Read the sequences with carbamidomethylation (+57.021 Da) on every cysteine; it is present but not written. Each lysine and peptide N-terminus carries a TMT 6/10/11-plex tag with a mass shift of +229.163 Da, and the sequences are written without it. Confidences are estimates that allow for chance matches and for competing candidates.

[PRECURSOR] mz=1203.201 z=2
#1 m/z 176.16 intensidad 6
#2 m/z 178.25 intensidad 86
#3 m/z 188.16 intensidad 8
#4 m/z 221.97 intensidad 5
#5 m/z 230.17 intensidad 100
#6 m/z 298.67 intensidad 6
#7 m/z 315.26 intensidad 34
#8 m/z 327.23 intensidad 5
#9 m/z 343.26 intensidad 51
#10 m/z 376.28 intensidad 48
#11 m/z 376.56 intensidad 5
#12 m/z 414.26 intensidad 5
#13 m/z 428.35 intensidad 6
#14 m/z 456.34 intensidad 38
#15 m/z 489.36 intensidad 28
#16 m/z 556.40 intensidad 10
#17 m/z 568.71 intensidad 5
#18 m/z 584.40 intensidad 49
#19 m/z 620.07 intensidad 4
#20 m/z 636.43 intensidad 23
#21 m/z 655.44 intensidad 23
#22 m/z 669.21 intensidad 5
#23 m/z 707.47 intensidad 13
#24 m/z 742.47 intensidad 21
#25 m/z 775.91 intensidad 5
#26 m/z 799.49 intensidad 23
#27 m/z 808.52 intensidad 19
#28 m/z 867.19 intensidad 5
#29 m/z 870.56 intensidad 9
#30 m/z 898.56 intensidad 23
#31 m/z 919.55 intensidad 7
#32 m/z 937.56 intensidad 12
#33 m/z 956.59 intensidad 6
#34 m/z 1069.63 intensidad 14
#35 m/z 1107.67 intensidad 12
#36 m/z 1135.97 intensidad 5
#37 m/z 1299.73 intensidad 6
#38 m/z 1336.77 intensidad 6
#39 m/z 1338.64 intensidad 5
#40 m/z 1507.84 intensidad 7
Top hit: ILQASGVGNTQGLETAFLK
Match probability: 0.99
Not ruled out: none
Calculated monoisotopic mass: 2404.3732 Da; Bonds covered: 15 of 18; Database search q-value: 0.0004; From protein: DUF4317 family protein (Dhaf_2494, B8FUA8)
Identified fragments:
  230.17 whole tag
  315.26 a1
  343.26 b1
  376.28 y1
  428.35 a2
  456.34 b2
  489.36 y2
  556.40 a3
  584.40 b3
  636.43 y3
  655.44 b4
  707.47 y4
  742.47 b5
  799.49 b6
  808.52 y5
  870.56 a7
  898.56 b7
  919.55 y6-18
  937.56 y6
  1069.63 b9
  1107.67 y8
  1336.77 y10
  1507.84 y12

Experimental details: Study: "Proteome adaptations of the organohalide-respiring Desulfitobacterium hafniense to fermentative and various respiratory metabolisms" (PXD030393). Species: Desulfitobacterium hafniense DCB-2. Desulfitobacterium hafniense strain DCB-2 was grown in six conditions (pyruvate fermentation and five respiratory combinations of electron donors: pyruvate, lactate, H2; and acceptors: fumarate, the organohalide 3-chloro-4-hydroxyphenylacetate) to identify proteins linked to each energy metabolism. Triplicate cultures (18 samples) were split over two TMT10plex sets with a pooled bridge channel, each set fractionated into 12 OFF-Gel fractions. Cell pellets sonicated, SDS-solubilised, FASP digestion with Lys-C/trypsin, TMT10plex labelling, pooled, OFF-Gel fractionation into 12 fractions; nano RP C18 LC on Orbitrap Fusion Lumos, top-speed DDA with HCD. The sample: strain: DCB-2; material: cells; extract: OFF-Gel peptide fraction; fraction: 07. Digestion of the proteins employed trypsin. MS instrument: Orbitrap Fusion Lumos | fragmentation: HCD.